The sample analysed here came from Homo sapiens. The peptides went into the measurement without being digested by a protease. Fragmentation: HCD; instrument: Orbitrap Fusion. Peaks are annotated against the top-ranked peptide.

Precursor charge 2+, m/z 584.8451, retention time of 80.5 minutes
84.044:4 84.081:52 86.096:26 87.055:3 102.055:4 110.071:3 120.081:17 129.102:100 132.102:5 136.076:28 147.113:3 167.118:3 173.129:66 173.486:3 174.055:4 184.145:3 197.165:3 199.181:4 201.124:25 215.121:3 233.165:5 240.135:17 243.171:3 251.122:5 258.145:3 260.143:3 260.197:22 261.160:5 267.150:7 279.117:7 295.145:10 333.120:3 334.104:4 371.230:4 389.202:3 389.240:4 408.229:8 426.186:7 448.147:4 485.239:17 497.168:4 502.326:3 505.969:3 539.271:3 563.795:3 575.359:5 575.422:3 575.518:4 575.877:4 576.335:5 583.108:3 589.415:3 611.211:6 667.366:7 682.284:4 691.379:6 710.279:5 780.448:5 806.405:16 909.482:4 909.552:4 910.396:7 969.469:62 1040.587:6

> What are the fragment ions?
132.102 y1+
260.197 y2+
389.240 y3+
502.326 y4+
909.552 y7+
1040.587 y8+
260.143 b2+
667.366 b5+
780.448 b6+
909.482 b7+
243.171 y2-NH3+
371.230 y3-H2O+
389.202 b3-H2O+
576.335 parent-NH3++
84.044 imm(E-H2O)
84.081 imm(K-NH3)
86.096 imm(L/I)
102.055 imm(E)
120.081 imm(F)

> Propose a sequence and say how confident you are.
KMFFLIEKI [near certain]

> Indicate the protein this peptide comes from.
Interferon-induced GTP-binding protein Mx2 (MX2, P20592), residues 418 to 426.